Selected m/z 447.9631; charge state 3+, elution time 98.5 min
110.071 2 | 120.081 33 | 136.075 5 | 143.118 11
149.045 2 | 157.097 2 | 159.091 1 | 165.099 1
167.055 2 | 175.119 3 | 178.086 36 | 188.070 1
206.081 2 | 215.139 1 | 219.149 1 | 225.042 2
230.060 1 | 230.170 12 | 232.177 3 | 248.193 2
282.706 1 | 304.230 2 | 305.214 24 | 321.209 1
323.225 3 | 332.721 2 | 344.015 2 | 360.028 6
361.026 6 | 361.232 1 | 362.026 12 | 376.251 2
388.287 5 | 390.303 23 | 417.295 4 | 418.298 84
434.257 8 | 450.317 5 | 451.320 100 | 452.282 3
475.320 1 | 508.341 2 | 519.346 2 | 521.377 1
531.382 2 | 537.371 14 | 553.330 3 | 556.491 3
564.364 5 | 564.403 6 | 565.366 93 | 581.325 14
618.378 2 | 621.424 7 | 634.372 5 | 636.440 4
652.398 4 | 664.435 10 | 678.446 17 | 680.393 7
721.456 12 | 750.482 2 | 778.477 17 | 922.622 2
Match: [TMTpro]-IFVGGIK[TMTpro] (long shot); [TMTpro]-LFVGGIK[TMTpro] (long shot); [TMTpro]-LFVGGLK[TMTpro] (long shot)
Leucine and isoleucine cannot be told apart here.
Precursor neutral mass: 1340.867 Da
Labelled peaks (first sequence): 120.08 [immonium F], 157.10 [int(VG)], 282.71 [y2++], 305.21 [intact tag], 390.30 [a1+], 418.30 [b1+], 451.32 [y1+], 537.37 [a2+], 564.40 [y2+], 565.37 [b2+], 621.42 [y3+], 636.44 [a3+], 664.44 [b3+], 678.45 [y4+], 721.46 [b4+], 750.48 [a5+], 778.48 [b5+]

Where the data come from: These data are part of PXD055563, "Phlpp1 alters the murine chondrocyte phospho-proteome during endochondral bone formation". Taxonomy: Mus musculus. Conditions of this sample: material: chondrocytes; extract: total protein (unenriched); fraction: 04. Digestion enzyme: trypsin. Instrument for these spectra: Orbitrap Fusion Lumos.